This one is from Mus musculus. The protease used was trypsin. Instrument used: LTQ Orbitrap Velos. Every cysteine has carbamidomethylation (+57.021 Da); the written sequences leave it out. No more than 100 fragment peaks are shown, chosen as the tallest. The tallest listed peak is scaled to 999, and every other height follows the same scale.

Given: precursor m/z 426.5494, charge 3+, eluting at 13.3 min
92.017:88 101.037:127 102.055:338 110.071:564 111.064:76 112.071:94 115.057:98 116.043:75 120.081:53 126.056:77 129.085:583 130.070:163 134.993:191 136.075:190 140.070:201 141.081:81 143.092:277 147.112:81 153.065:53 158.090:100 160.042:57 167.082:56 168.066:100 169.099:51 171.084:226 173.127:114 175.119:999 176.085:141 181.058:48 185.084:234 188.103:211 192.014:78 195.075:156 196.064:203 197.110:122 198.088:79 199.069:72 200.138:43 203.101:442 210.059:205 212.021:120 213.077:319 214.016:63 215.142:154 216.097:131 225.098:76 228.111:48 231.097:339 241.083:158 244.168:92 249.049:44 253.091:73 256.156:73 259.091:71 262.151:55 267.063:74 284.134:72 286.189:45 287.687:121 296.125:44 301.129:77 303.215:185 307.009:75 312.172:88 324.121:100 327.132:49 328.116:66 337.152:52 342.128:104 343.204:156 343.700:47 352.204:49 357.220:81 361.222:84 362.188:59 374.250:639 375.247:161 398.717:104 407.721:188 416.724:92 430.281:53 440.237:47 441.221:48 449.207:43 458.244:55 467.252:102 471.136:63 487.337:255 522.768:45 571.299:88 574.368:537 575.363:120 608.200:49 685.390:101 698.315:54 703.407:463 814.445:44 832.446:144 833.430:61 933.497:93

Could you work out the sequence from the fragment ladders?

Neutral mass 1276.626 Da (precursor m/z 426.5494, 3+).

The y series is read from the C-terminus and starts from water plus a proton (19.018):
y1 175.119: +156.101 = R
y2 303.215: +128.096 = K
y3 374.250: +71.035 = A
y4 487.337: +113.087 = L/I
y5 574.368: +87.031 = S
y6 703.407: +129.039 = E
y7 832.446: +129.039 = E
y8 933.497: +101.051 = T
Gap from the last y ion to MH+: 344.14 = an open gap

Together the steps give [gap 344.14]TEESLAKR, with each open stretch written as its mass. I and L are not distinguished.

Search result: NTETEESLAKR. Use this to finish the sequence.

The gap of 344.14 is NTE, calculated 344.133.
Total: 1276.626 Da calculated, 1276.626 Da from the precursor.

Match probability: 99%
Identified fragments: y1 (175.119); y2 (303.215); y3 (374.250); y4 (487.337); y4(2+) (244.168); y5 (574.368); y5(2+) (287.687); y6 (703.407); y6(2+) (352.204); y7 (832.446); y7(2+) (416.724); y8 (933.497); y8(2+) (467.252); b2 (216.097); y1-NH3 (158.090); y2-NH3 (286.189); y3-NH3 (357.220); y6-H2O (685.390); y6-H2O(2+) (343.204); y6-NH3(2+) (343.700); y7-H2O (814.445); y7-H2O(2+) (407.721); y8-H2O(2+) (458.244); y9-H2O(2+) (522.768); b2-H2O (198.088); b2-NH3 (199.069); b3-H2O (327.132); b3-NH3 (328.116); a2 (188.103); imm. E (102.055)